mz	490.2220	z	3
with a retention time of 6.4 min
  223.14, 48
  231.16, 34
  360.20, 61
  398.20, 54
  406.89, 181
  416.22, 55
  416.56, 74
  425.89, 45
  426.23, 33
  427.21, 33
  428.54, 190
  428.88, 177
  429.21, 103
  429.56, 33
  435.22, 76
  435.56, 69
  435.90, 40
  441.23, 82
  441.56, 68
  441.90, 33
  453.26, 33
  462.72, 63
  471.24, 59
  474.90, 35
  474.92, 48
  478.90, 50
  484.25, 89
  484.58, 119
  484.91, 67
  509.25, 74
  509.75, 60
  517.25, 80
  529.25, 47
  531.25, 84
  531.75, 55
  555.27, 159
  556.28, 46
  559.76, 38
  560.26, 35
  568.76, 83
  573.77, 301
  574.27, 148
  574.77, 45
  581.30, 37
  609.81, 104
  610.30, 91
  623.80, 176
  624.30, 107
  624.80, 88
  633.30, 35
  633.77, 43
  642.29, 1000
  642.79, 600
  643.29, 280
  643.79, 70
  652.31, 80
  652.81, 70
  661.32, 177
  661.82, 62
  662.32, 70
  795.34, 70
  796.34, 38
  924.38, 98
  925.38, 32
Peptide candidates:
#1 GKHEERQDEHGF - 99%
Modifications: none | Chemical formula: C61H89N21O22 | Precursor error: -3.4 ppm | Share of listed intensity explained: 34% | Bond coverage: 7 of 11 | Protein: Alpha-crystallin B chain (CRYAB, P02511) | Organism: Homo sapiens | Specificity: one end was not made by the enzyme | Residues the ladder does not order: G1-K2, R6-E9
Peak assignments: 642.29 is y10++, 573.77 is y9++, 428.54 is y10+++, 623.80 is b10++, 555.27 is b9++, 484.58 is prec-H2O+++, 652.31 is b11++, 509.25 is y8++, 360.20 is y3+, 223.14 is y2+, 581.30 is b5+

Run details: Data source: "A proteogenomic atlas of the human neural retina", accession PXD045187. Origin (species): Homo sapiens. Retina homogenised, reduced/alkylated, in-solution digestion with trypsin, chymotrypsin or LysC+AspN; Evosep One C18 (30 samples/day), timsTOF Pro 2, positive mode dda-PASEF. Sample conditions: material: neural retina; clinical group: healthy (no visual impairment). enzyme=chymotrypsin. Measured on timsTOF Pro 2. Fragment tolerance: 0.5 m/z.